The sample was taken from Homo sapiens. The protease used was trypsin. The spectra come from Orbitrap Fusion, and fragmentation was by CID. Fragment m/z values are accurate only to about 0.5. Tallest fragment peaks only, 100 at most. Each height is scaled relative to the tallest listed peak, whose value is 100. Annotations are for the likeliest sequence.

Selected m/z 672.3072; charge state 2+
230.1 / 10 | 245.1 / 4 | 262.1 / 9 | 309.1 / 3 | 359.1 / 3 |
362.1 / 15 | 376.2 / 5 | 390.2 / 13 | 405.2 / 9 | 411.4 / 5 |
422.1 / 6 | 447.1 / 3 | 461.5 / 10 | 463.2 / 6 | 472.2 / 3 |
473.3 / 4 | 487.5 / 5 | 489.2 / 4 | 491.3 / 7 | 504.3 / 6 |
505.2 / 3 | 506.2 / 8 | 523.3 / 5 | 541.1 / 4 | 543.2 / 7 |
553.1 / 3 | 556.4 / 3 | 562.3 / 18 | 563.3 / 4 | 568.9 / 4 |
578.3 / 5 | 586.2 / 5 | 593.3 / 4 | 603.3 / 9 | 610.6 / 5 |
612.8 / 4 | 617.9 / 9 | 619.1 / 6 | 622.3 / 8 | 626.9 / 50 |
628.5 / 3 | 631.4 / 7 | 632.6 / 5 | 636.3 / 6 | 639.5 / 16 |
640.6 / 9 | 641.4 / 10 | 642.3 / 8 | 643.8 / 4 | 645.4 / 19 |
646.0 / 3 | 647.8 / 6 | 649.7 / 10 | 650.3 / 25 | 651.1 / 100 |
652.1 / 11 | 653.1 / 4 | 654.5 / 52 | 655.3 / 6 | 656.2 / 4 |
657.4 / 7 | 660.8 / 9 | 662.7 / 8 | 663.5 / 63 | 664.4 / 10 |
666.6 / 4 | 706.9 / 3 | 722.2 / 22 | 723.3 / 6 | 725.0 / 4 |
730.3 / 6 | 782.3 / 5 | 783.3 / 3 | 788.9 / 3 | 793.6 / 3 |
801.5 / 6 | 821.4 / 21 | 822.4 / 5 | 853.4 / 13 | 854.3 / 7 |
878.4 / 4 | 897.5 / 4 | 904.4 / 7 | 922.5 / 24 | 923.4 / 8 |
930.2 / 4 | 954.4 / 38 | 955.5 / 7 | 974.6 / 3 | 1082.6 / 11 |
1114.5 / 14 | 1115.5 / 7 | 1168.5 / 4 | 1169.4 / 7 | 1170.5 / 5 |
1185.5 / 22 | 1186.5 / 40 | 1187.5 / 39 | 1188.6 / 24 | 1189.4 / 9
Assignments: 262.1: y2, 523.3: y4, 622.3: y5, 782.3: y6, 853.4: y7, 954.4: y8, 390.2: b1, 491.3: b2, 562.3: b3, 722.2: b4, 821.4: b5, 922.5: b6, 1082.6: b7, 405.2: y3-NH3, 506.2: y4-NH3, 473.3: b2-H2O, 904.4: b6-H2O, 362.1: a1, 463.2: a2, 663.5: p-H2O 2+, 563.3: b3 M+1, 723.3: b4 M+1, 783.3: y6 M+1, 822.4: b5 M+1, 854.3: y7 M+1, 923.4: b6 M+1, 955.5: y8 M+1
Call: (tmt)-C(cam)TAC(cam)VTC(cam)SR, probability 99%
Formula: C48[13C]4H91N16[15N]O18S3 | Error: +0.3 ppm | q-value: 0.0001 | Source protein: Tumor necrosis factor receptor superfamily member 8 (TNFRSF8, P28908)